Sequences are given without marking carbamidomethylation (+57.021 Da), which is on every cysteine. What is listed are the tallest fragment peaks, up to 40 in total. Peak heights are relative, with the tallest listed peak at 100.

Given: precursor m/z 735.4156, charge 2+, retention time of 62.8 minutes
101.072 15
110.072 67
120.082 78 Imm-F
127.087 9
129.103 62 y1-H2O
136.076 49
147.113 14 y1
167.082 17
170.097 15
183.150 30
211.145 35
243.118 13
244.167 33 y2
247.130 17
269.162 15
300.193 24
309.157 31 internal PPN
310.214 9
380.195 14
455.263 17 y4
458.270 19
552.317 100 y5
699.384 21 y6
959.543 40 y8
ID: LGGPSVFIFPPNPK (high)
Neutral mass: 1468.817 Da; Specificity: one end was not made by the enzyme; Order not shown by the fragments: L1-V6, F7-I8, P11-N12

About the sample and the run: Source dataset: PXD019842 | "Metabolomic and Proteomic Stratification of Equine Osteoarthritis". The sample analysed here came from Equus caballus. Recorded for this sample: material: synovial fluid; extract: ProteoMiner depleted. Digestion: trypsin. Mass spectrometer used: Q Exactive.